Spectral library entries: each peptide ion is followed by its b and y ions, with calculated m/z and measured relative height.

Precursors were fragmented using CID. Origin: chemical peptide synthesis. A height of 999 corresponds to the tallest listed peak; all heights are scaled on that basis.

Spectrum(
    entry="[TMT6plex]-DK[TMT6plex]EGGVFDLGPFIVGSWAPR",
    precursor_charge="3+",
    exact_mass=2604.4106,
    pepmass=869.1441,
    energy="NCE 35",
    ms2=[(272.172, 10, "y2"), (343.209, 20, "y3"), (345.197, 30, "b1"), (416.252, 40, "b3++"), (473.274, 50, "b5++"), (522.808, 80, "b6++"), (529.288, 20, "y4"), (565.311, 20, "y10++"), (596.342, 80, "b7++"), (616.320, 30, "y5"), (653.856, 999, "b8++"), (673.342, 170, "y6"), (702.455, 20, "b2"), (710.398, 240, "b9++"), (738.909, 250, "b10++"), (772.410, 190, "y7"), (781.412, 30, "y14++"), (787.435, 60, "b11++"), (830.946, 20, "y15++"), (831.498, 30, "b3"), (860.969, 20, "b12++"), (885.494, 80, "y8"), (887.967, 10, "y17++"), (888.519, 10, "b4"), (917.511, 140, "b13++"), (945.541, 10, "b5"), (967.045, 40, "b14++"), (995.556, 30, "b15++"), (1032.562, 40, "y9"), (1039.072, 20, "b16++"), (1044.609, 30, "b6"), (1129.615, 200, "y10"), (1131.118, 140, "y19++"), (1132.112, 90, "b17++"), (1167.630, 40, "b18++"), (1186.637, 220, "y11"), (1191.677, 20, "b7"), (1216.157, 20, "b19++"), (1299.721, 150, "y12"), (1306.704, 40, "b8"), (1414.748, 30, "y13"), (1419.788, 30, "b9"), (1476.810, 40, "b10"), (1561.816, 20, "y14")]
)

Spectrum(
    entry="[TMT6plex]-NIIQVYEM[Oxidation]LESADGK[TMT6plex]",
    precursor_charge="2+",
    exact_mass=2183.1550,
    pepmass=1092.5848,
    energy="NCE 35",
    ms2=[(344.213, 150, "b1"), (376.276, 110, "y1"), (433.297, 999, "y2"), (457.297, 340, "b2"), (474.764, 10, "y7++"), (548.324, 140, "y3"), (570.381, 480, "b3"), (619.361, 110, "y4"), (698.440, 729, "b4"), (706.393, 430, "y5"), (797.508, 749, "b5"), (807.898, 120, "y12++"), (835.436, 240, "y6"), (948.520, 220, "y7"), (960.572, 410, "b6"), (1224.598, 180, "y9"), (1236.650, 140, "b8"), (1349.734, 120, "b9"), (1387.661, 430, "y10"), (1478.776, 190, "b10"), (1486.730, 150, "y11"), (1565.808, 60, "b11"), (1614.788, 170, "y12"), (1636.845, 70, "b12"), (1727.872, 130, "y13"), (1751.872, 340, "b13"), (1808.894, 50, "b14"), (1840.956, 30, "y14")]
)

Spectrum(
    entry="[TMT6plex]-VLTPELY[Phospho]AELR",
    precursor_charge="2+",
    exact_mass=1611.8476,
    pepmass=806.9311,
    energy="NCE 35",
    ms2=[(288.203, 190, "y2"), (329.239, 360, "b1"), (417.246, 20, "y3"), (442.323, 400, "b2"), (488.283, 20, "y4"), (535.750, 30, "y8++"), (543.370, 579, "b3"), (640.423, 30, "b4"), (642.815, 20, "y10++"), (731.312, 70, "y5"), (769.466, 230, "b5"), (844.396, 230, "y6"), (882.550, 110, "b6"), (973.439, 30, "y7"), (1070.492, 999, "y8"), (1125.579, 50, "b7"), (1171.539, 340, "y9"), (1196.617, 50, "b8"), (1284.624, 340, "y10"), (1325.659, 250, "b9"), (1438.743, 120, "b10")]
)

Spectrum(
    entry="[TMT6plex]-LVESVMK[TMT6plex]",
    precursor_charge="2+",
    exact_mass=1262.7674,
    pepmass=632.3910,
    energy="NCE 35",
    ms2=[(343.254, 759, "b1"), (376.276, 410, "y1"), (442.323, 599, "b2"), (507.316, 619, "y2"), (571.365, 789, "b3"), (606.385, 260, "y3"), (658.397, 300, "b4"), (693.417, 879, "y4"), (757.466, 370, "b5"), (822.459, 789, "y5"), (888.506, 260, "b6"), (921.528, 999, "y6")]
)

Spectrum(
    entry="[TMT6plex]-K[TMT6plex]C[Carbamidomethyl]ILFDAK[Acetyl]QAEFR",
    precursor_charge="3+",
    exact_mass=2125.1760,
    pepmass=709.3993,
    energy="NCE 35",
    ms2=[(294.218, 20, "b1++"), (322.187, 210, "y2"), (374.233, 130, "b2++"), (430.775, 180, "b3++"), (451.230, 30, "y3"), (487.317, 370, "b4++"), (522.267, 70, "y4"), (560.851, 160, "b5++"), (587.428, 30, "b1"), (618.365, 999, "b6++"), (633.828, 30, "y10++"), (650.326, 80, "y5"), (653.883, 100, "b7++"), (690.370, 20, "y11++"), (738.936, 150, "b8++"), (747.459, 60, "b2"), (802.965, 150, "b9++"), (820.431, 90, "y6"), (838.484, 170, "b10++"), (860.543, 20, "b3"), (891.468, 390, "y7"), (903.005, 490, "b11++"), (973.627, 40, "b4"), (976.539, 60, "b12++"), (1006.495, 150, "y8"), (1120.695, 20, "b5"), (1153.564, 140, "y9"), (1235.722, 30, "b6"), (1266.648, 70, "y10"), (1306.759, 20, "b7"), (1379.732, 20, "y11"), (1539.762, 10, "y12")]
)

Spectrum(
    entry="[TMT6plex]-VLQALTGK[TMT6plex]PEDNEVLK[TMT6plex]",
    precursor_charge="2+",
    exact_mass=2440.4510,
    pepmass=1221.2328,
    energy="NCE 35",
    ms2=[(376.276, 120, "y1"), (442.323, 70, "b2"), (489.360, 100, "y2"), (570.381, 160, "b3"), (586.822, 20, "y8++"), (588.428, 100, "y3"), (635.418, 130, "b8++"), (641.418, 160, "b4"), (717.471, 30, "y4"), (754.502, 240, "b5"), (765.451, 90, "y9++"), (793.961, 70, "y10++"), (805.980, 130, "b11++"), (831.514, 589, "y5"), (844.485, 70, "y11++"), (855.550, 170, "b6"), (863.001, 30, "b12++"), (901.027, 70, "y12++"), (912.572, 80, "b7"), (927.522, 170, "b13++"), (936.546, 20, "y13++"), (946.541, 130, "y6"), (977.057, 70, "b14++"), (1000.575, 40, "y14++"), (1033.599, 70, "b15++"), (1057.117, 220, "y15++"), (1172.636, 999, "y8"), (1269.829, 799, "b8"), (1366.882, 10, "b9"), (1495.925, 70, "b10"), (1529.894, 90, "y9"), (1586.915, 260, "y10"), (1610.952, 430, "b11"), (1687.963, 150, "y11"), (1724.995, 10, "b12"), (1801.047, 90, "y12"), (1854.037, 40, "b13"), (1872.084, 90, "y13"), (1953.106, 40, "b14"), (2000.143, 20, "y14")]
)

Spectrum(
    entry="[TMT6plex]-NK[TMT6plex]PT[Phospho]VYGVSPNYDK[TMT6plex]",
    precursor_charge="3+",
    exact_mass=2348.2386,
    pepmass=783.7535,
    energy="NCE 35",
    ms2=[(344.213, 90, "b1"), (351.239, 260, "b2++"), (376.276, 569, "y1"), (433.234, 380, "y5++"), (476.750, 280, "y6++"), (491.303, 789, "y2"), (526.285, 20, "y7++"), (539.807, 30, "b5++"), (554.795, 40, "y8++"), (621.338, 500, "b6++"), (636.327, 200, "y9++"), (649.849, 529, "b7++"), (654.366, 280, "y3"), (685.861, 609, "y10++"), (699.383, 879, "b8++"), (701.471, 210, "b2"), (742.899, 200, "b9++"), (768.409, 270, "y4"), (776.368, 190, "y11++"), (791.426, 30, "b10++"), (824.895, 30, "y12++"), (848.447, 90, "b11++"), (865.462, 999, "y5"), (929.979, 170, "b12++"), (952.494, 579, "y6"), (979.538, 90, "b4"), (987.492, 440, "b13++"), (1003.524, 30, "y13++"), (1051.562, 120, "y7"), (1078.606, 50, "b5"), (1108.584, 280, "y8"), (1241.670, 10, "b6"), (1271.647, 150, "y9"), (1370.715, 200, "y10"), (1551.729, 40, "y11"), (1648.782, 30, "y12")]
)

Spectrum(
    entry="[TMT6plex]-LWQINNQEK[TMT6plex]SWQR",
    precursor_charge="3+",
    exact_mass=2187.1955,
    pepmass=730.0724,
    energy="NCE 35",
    ms2=[(303.178, 21, "y2"), (343.254, 200, "b1"), (467.277, 284, "y5++"), (489.257, 53, "y3"), (529.334, 137, "b2"), (531.798, 63, "y6++"), (576.289, 116, "y4"), (595.828, 84, "y7++"), (652.849, 74, "y8++"), (657.392, 347, "b3"), (709.871, 252, "y9++"), (766.413, 210, "y10++"), (770.476, 189, "b4"), (806.964, 179, "b9++"), (830.442, 242, "y11++"), (850.480, 95, "b10++"), (884.519, 74, "b5"), (923.482, 999, "y12++"), (933.547, 53, "y5"), (943.520, 126, "b11++"), (998.562, 126, "b6"), (1007.549, 452, "b12++"), (1062.589, 42, "y6"), (1126.621, 32, "b7"), (1190.648, 11, "y7"), (1255.663, 84, "b8"), (1304.691, 42, "y8"), (1418.734, 32, "y9"), (1531.818, 11, "y10")]
)

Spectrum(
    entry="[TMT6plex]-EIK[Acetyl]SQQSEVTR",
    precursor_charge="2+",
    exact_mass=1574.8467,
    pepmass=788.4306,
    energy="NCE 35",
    ms2=[(276.167, 60, "y2"), (296.158, 10, "y5++"), (359.213, 989, "b1"), (360.188, 330, "y6++"), (375.235, 300, "y3"), (429.250, 40, "b5++"), (472.297, 569, "b2"), (493.279, 50, "b6++"), (504.278, 70, "y4"), (536.795, 20, "b7++"), (591.310, 230, "y5"), (601.317, 20, "b8++"), (609.328, 10, "y10++"), (642.402, 999, "b3"), (701.375, 130, "b10++"), (719.368, 150, "y6"), (729.434, 260, "b4"), (847.427, 160, "y7"), (857.493, 310, "b5"), (934.459, 639, "y8"), (985.552, 250, "b6"), (1072.584, 90, "b7"), (1104.564, 430, "y9"), (1201.626, 230, "b8"), (1217.648, 250, "y10"), (1300.695, 80, "b9"), (1401.742, 120, "b10")]
)

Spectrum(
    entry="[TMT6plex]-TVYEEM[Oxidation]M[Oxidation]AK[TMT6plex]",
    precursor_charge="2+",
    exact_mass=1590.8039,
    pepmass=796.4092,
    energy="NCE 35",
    ms2=[(331.218, 450, "b1"), (376.276, 490, "y1"), (430.286, 799, "b2"), (447.313, 330, "y2"), (581.770, 40, "y7++"), (593.350, 549, "b3"), (594.348, 290, "y3"), (631.304, 60, "y8++"), (722.392, 999, "b4"), (741.384, 460, "y4"), (851.435, 949, "b5"), (870.426, 440, "y5"), (998.470, 250, "b6"), (999.469, 430, "y6"), (1145.506, 160, "b7"), (1162.532, 629, "y7"), (1216.543, 270, "b8"), (1261.601, 270, "y8")]
)

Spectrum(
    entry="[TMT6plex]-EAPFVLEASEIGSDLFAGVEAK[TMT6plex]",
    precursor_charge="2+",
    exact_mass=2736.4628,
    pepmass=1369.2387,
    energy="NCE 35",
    ms2=[(430.250, 240, "b2"), (447.313, 50, "y2"), (674.371, 170, "b4"), (732.445, 170, "y5"), (773.440, 120, "b5"), (803.482, 70, "y6"), (886.524, 430, "b6"), (926.481, 30, "y16++"), (950.551, 290, "y7"), (1015.566, 280, "b7"), (1063.635, 649, "y8"), (1086.603, 220, "b8"), (1154.617, 80, "y20++"), (1173.635, 320, "b9"), (1178.662, 150, "y9"), (1265.694, 120, "y10"), (1302.678, 470, "b10"), (1322.715, 999, "y11"), (1415.762, 290, "b11"), (1435.799, 300, "y12"), (1472.783, 30, "b12"), (1559.815, 20, "b13"), (1564.842, 50, "y13"), (1651.874, 140, "y14"), (1674.842, 290, "b14"), (1722.911, 320, "y15"), (1851.954, 210, "y16"), (1934.995, 80, "b16"), (1965.038, 110, "y17")]
)